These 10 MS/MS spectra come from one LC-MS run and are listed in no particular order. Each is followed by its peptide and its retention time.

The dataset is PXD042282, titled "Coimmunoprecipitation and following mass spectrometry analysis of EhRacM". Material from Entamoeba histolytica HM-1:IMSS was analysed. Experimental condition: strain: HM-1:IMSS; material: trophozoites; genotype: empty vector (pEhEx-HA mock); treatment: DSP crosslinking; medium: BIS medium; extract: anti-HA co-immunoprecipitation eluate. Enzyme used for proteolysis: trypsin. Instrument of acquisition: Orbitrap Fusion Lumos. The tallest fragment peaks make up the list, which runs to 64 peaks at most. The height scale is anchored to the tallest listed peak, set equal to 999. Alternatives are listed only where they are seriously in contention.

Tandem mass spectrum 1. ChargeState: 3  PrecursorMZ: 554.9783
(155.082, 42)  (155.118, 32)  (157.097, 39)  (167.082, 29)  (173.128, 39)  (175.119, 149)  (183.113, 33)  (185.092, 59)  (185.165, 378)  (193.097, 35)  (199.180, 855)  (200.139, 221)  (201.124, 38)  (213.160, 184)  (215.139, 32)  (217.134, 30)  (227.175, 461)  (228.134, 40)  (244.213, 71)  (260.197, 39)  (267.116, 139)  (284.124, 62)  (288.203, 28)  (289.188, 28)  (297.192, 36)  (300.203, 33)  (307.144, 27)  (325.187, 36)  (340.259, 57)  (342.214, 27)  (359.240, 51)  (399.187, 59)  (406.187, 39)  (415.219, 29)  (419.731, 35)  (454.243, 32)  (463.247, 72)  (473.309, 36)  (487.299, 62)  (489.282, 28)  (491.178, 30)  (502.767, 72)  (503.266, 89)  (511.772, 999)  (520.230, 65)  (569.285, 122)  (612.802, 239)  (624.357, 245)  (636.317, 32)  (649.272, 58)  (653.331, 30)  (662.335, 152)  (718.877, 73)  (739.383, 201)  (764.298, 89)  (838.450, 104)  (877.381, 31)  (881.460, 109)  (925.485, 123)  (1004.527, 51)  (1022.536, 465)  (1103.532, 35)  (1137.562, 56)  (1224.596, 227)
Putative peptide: LIIVSDPSVDHQALR (0.99)
Peak labels: 157.10: PS-CO internal; 167.08: PS-H2O internal; 175.12: y1+; 185.09: PS internal; 185.17: IV-CO internal; 199.18: a2+; 213.16: IV internal; 227.18: b2+; 288.20: y2+; 340.26: b3+; 342.21: y3-NH3+; 359.24: y3+; 399.19: VSDP internal; 415.22: IVSD internal; 419.73: y7++; 454.24: y8-H2O++; 463.25: y8++; 487.30: y4+; 502.77: y9-H2O++; 503.27: y9-H2O++ isotope; 511.77: y9++; 569.29: y10++; 612.80: y11++; 624.36: y5+; 653.33: y12-H2O++; 662.34: y12++; 718.88: y13++; 739.38: y6+; 838.45: y7+; 925.49: y8+; 1004.53: y9-H2O+; 1022.54: y9+; 1137.56: y10+; 1224.60: y11+
Recorded at 55.5 min

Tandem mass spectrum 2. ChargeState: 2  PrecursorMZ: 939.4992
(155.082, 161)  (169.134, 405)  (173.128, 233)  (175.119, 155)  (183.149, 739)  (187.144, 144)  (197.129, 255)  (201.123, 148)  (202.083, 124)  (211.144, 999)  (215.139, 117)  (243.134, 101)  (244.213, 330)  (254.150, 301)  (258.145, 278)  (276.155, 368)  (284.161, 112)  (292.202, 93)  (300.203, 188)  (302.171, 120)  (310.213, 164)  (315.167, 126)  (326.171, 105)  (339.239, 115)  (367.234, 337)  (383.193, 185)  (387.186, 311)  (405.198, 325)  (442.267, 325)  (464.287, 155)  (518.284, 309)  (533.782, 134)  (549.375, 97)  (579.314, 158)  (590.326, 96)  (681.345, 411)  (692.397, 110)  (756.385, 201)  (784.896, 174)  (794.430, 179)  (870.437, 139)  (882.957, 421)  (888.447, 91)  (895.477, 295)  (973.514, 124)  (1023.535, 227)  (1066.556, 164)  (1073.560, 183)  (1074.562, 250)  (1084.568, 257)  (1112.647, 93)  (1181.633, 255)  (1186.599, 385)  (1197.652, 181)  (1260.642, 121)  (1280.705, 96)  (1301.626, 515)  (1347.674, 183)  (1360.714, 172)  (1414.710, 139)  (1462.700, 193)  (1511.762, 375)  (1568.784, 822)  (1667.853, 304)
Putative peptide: LPVGPIDYQTLYIEEK (0.99)
Peak labels: 155.08: GP internal; 169.13: PV-CO internal; 183.15: a2+; 187.14: TL-CO internal; 197.13: PV internal; 211.14: b2+; 215.14: TL internal; 243.13: IE internal; 254.15: PVG internal; 258.15: y2-H2O+; 276.16: y2+; 292.20: b3-H2O+; 310.21: b3+; 326.17: PID internal; 339.24: a4+; 367.23: b4+; 383.19: GPID internal; 387.19: y3-H2O+; 405.20: y3+; 464.29: b5+; 518.28: y4+; 579.31: PVGPID internal; 681.35: y5+; 692.40: b7+; 756.39: y12++; 784.90: y13++; 794.43: y6+; 882.96: y15++; 895.48: y7+; 1023.54: y8+; 1066.56: b10-H2O+; 1084.57: b10+; 1186.60: y9+; 1197.65: b11+; 1301.63: y10+; 1360.71: b12+; 1414.71: y11+; 1511.76: y12+; 1568.78: y13+; 1667.85: y14+
Recorded at 74.0 min

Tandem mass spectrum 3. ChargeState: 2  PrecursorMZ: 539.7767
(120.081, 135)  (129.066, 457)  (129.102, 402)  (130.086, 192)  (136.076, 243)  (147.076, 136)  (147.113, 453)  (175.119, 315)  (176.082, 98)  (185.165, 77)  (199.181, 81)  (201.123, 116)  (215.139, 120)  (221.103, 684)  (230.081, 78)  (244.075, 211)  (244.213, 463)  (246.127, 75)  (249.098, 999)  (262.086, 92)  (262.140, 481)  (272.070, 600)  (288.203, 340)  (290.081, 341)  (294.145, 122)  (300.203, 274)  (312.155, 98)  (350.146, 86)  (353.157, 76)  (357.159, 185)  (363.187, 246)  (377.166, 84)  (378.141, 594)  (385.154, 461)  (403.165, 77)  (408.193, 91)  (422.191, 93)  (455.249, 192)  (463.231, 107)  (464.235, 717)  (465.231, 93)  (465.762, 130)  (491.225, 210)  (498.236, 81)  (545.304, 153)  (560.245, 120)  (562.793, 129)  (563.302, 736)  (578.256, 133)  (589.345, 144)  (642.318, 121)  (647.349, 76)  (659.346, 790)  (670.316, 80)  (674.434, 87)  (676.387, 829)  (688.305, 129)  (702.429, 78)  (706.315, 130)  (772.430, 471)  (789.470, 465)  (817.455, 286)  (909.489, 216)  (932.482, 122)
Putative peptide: EC(+57.02)ILVTTDK (0.99)
Peak labels: 129.10: y1-H2O+; 130.09: y1-NH3+; 147.11: y1+; 262.09: a2+; 262.14: y2+; 272.07: b2-H2O+; 290.08: b2+; 363.19: y3+; 385.15: b3-H2O+; 403.17: b3+; 464.24: y4+; 498.24: b4-H2O+; 563.30: y5+; 676.39: y6+; 789.47: y7+; 932.48: y8-NH3+
Probably mixed in: RGYVIIDDK/2 at m/z 539.80, with 377.17: y3+; 589.35: b5+; 702.43: b6+; 817.46: b7+
Recorded at 42.2 min

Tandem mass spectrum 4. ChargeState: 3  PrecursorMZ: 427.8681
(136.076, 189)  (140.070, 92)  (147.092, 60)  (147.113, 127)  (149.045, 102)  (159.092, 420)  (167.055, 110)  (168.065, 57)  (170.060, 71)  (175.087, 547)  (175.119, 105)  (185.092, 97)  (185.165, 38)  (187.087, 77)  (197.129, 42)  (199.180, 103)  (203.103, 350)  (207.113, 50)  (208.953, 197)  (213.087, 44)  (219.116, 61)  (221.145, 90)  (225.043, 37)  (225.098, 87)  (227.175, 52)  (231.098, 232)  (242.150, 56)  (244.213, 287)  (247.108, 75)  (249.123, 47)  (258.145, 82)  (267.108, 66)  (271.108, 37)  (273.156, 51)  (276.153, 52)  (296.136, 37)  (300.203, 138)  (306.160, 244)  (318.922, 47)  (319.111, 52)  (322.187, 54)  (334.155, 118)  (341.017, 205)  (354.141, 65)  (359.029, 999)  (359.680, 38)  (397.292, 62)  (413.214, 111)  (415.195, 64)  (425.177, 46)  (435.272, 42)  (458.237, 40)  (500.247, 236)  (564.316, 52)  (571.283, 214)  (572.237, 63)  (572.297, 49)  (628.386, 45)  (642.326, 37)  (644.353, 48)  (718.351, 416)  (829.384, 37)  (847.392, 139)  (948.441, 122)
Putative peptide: FWTEFASHEK (0.99)
Peak labels: 147.11: y1+; 159.09: immonium W; 207.11: y3++; 258.15: y2-H2O+; 276.15: y2+; 296.14: ASH internal; 306.16: a2+; 334.16: b2+; 354.14: SHE internal; 359.68: y6++; 413.21: y3+; 415.20: y7-H2O++; 425.18: ASHE internal; 500.25: y4+; 571.28: y5+; 718.35: y6+; 829.38: y7-H2O+; 847.39: y7+; 948.44: y8+
Recorded at 53.0 min

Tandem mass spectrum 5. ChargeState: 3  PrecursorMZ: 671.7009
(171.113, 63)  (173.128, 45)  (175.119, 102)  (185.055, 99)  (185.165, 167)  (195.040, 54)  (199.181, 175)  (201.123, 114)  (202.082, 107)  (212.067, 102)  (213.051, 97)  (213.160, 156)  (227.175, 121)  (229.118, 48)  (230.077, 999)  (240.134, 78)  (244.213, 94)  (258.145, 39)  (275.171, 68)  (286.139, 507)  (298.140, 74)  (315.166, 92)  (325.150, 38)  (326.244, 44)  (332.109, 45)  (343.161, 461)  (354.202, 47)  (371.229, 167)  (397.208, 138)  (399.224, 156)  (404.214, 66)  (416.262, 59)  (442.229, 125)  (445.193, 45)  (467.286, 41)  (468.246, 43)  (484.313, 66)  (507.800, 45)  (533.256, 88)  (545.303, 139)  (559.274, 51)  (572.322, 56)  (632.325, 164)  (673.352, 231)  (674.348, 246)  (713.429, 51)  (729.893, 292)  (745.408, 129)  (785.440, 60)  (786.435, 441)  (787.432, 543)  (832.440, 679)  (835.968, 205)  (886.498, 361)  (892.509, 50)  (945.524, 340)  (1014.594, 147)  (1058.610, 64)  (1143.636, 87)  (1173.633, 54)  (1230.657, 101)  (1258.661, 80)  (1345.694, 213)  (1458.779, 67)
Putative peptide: DNLVILSDEKVLEELQR (0.99)
Peak labels: 173.13: LS-CO internal; 175.12: y1+; 185.17: LV-CO internal; 199.18: IL-CO internal; 201.12: LS internal; 202.08: a2+; 212.07: b2-H2O+; 213.05: b2-NH3+; 213.16: LV internal; 227.18: IL internal; 230.08: b2+; 240.13: EK-H2O internal; 258.15: EK internal; 315.17: a3+; 325.15: b3-H2O+; 326.24: LVI internal; 332.11: SDE internal; 343.16: b3+; 416.26: y3+; 442.23: b4+; 445.19: LSDE internal; 507.80: y8++; 545.30: y4+; 572.32: y9++; 673.35: y11++; 674.35: y5+; 729.89: y12++; 786.44: y13++; 787.43: y6+; 835.97: y14++; 886.50: y7+; 892.51: y15++; 1014.59: y8+; 1143.64: y9+; 1258.66: y10+; 1345.69: y11+; 1458.78: y12+
Probably mixed in: LGDLLSIVEEGAK/2 at m/z 672.37, with 171.11: b2+; 275.17: y3+; 286.14: b3+; 399.22: b4+; 404.21: y4+; 533.26: y5+; 632.33: y6+; 745.41: y7+; 832.44: y8+; 945.52: y9+; 1058.61: y10+; 1173.63: y11+; 1230.66: y12+
Recorded at 79.3 min

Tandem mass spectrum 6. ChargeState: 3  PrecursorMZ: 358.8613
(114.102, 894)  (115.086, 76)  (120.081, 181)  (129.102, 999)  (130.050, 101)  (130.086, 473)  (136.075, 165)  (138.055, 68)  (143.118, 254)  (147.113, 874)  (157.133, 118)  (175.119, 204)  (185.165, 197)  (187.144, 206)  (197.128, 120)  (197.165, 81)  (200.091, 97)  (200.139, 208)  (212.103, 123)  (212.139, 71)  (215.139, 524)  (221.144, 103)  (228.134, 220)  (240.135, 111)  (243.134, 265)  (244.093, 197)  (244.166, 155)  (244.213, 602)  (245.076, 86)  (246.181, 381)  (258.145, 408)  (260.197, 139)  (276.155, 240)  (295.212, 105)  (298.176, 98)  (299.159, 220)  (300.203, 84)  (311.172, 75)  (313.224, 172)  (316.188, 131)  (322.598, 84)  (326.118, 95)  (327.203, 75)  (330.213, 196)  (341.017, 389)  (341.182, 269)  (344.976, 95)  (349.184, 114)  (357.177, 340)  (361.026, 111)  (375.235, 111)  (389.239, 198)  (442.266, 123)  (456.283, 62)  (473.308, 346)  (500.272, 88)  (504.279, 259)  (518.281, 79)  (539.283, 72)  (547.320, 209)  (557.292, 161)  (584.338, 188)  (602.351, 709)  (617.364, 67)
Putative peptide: KALEDEIEK (0.99)
Peak labels: 129.10: y1-H2O+; 130.09: y1-NH3+; 147.11: y1+; 200.14: b2+; 258.15: y2-H2O+; 276.16: y2+; 295.21: b3-H2O+; 313.22: b3+; 389.24: y3+; 442.27: b4+; 500.27: y4-H2O+; 518.28: y4+; 539.28: b5-H2O+; 557.29: b5+
Recorded at 32.7 min

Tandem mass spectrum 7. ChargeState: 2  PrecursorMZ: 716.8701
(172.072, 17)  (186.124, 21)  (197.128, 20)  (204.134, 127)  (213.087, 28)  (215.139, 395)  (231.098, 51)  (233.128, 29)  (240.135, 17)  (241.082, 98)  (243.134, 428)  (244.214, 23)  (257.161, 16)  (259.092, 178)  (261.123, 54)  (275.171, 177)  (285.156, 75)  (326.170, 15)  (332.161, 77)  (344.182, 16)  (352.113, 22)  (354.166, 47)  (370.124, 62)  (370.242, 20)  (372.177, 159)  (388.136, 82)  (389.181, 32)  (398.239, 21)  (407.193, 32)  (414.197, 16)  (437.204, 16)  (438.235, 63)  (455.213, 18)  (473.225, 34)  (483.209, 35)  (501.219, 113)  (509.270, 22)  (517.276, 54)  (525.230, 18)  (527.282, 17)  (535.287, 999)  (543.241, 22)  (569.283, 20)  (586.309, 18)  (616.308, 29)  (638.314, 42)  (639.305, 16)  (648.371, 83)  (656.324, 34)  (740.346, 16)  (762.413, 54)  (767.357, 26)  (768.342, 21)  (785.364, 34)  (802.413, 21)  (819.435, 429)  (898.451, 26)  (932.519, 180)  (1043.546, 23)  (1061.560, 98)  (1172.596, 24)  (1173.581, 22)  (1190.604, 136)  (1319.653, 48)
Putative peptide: IEEELGNIPYAGK (0.99)
Peak labels: 172.07: GN internal; 186.12: y2-H2O+; 204.13: y2+; 215.14: a2+; 231.10: EE-CO internal; 233.13: PY-CO internal; 241.08: EE-H2O internal; 243.13: b2+; 257.16: y3-H2O+; 259.09: EE internal; 261.12: PY internal; 275.17: y3+; 285.16: LGN internal; 332.16: PYA internal; 344.18: a3+; 354.17: b3-H2O+; 370.12: EEE-H2O internal; 372.18: b3+; 388.14: EEE internal; 389.18: PYAG internal; 398.24: LGNI internal; 414.20: ELGN internal; 438.24: y4+; 473.23: a4+; 483.21: b4-H2O+; 501.22: b4+; 535.29: y5+; 648.37: y6+; 762.41: y7+; 767.36: b7-H2O+; 768.34: b7-NH3+; 785.36: b7+; 802.41: y8-NH3+; 819.44: y8+; 898.45: b8+; 932.52: y9+; 1043.55: y10-H2O+; 1061.56: y10+; 1172.60: y11-H2O+; 1173.58: y11-NH3+; 1190.60: y11+; 1319.65: y12+
Recorded at 57.6 min

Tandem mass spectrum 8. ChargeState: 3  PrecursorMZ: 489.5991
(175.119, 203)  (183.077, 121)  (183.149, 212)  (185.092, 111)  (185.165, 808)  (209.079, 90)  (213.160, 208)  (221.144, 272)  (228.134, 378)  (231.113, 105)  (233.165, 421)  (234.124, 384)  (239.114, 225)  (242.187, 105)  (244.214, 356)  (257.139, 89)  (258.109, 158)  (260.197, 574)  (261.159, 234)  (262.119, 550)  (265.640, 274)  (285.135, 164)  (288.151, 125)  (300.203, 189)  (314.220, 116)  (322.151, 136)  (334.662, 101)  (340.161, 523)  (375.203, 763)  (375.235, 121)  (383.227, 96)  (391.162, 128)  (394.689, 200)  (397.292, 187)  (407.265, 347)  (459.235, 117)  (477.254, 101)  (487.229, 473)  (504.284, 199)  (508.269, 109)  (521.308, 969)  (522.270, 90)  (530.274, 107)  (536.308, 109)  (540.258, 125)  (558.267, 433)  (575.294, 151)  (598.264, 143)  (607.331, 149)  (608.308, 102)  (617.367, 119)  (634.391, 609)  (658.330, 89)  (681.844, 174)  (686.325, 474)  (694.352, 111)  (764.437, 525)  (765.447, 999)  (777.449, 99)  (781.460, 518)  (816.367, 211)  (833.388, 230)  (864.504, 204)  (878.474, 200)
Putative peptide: TTHFAQFINFIK (0.99)
Peak labels: 185.09: b2-H2O+; 228.13: IN internal; 234.12: NF-CO internal; 239.11: TH internal; 242.19: y2-H2O+; 257.14: HF-CO internal; 260.20: y2+; 261.16: y4++; 262.12: NF internal; 285.14: HF internal; 322.15: b3-H2O+; 334.66: b6-H2O++; 340.16: b3+; 375.20: FIN internal; 407.27: y3+; 459.24: a4+; 487.23: b4+; 504.28: y4-NH3+; 521.31: y4+; 522.27: FINF internal; 530.27: a5+; 540.26: b5-H2O+; 558.27: b5+; 617.37: y5-NH3+; 634.39: y5+; 658.33: a6+; 686.33: b6+; 764.44: y6-NH3+; 781.46: y6+; 816.37: b7-NH3+; 833.39: b7+
Recorded at 72.2 min

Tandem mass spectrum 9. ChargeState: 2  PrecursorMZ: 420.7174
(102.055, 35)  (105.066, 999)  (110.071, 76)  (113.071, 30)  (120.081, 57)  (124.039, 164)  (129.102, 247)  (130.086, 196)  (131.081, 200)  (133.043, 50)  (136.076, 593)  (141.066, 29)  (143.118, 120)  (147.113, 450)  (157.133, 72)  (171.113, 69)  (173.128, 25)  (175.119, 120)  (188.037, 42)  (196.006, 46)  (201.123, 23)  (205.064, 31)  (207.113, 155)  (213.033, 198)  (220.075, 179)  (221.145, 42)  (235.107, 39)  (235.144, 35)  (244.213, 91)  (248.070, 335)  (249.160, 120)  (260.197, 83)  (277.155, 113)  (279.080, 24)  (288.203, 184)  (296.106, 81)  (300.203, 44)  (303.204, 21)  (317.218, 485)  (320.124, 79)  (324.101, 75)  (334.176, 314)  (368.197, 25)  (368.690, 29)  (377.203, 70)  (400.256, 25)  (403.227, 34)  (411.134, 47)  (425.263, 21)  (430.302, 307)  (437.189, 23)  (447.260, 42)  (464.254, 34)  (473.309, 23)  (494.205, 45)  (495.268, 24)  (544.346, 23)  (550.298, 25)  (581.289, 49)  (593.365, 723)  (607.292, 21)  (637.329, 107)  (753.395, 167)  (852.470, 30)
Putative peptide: SC(+57.02)YIGIK (0.99)
Peak labels: 129.10: y1-H2O+; 130.09: y1-NH3+; 133.04: immonium C(cam); 136.08: immonium Y; 143.12: IG-CO internal; 147.11: y1+; 171.11: IG internal; 220.08: a2+; 248.07: b2+; 249.16: YI-CO internal; 260.20: y2+; 277.16: YI internal; 296.11: C(+57.02)Y-CO internal; 317.22: y3+; 324.10: C(+57.02)Y internal; 334.18: YIG internal; 368.69: y6-NH3++; 377.20: y6++; 411.13: b3+; 430.30: y4+; 447.26: YIGI internal; 494.21: C(+57.02)YIG internal; 593.37: y5+; 753.40: y6+
Recorded at 41.3 min

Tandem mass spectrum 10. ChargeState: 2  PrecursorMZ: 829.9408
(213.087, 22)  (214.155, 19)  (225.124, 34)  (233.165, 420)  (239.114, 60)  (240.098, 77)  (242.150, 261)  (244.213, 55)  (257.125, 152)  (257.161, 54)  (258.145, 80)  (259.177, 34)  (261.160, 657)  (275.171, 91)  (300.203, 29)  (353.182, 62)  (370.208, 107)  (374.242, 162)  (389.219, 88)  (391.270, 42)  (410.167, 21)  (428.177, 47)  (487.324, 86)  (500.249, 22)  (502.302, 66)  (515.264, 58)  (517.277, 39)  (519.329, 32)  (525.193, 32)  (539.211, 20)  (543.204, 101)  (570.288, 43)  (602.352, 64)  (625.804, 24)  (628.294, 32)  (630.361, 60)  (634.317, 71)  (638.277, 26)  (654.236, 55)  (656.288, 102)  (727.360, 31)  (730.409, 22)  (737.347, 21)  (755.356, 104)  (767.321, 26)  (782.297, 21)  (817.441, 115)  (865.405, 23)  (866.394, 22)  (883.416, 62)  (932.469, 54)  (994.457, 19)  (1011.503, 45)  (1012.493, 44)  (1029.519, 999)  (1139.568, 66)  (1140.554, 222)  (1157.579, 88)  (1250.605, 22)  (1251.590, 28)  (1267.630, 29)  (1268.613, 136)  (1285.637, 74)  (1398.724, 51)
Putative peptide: LFIQQPDSQDLVQK (0.99)
Peak labels: 213.09: PD internal; 214.16: IQ-CO internal; 233.17: a2+; 242.15: IQ internal; 257.13: QQ internal; 257.16: y2-H2O+; 258.15: y2-NH3+; 261.16: b2+; 275.17: y2+; 370.21: IQQ internal; 374.24: b3+; 389.22: FIQ internal; 428.18: QPDS internal; 487.32: y4+; 502.30: b4+; 515.26: y9++; 517.28: FIQQ internal; 543.20: PDSQD internal; 570.29: y10-H2O++; 602.35: y5+; 630.36: b5+; 634.32: y11-H2O++; 656.29: PDSQDL internal; 730.41: y6+; 817.44: y7+; 932.47: y8+; 1011.50: y9-H2O+; 1012.49: y9-NH3+; 1029.52: y9+; 1139.57: y10-H2O+; 1140.55: y10-NH3+; 1157.58: y10+; 1267.63: b11-H2O+; 1268.61: b11-NH3+; 1285.64: b11+; 1398.72: y12+
Recorded at 59.1 min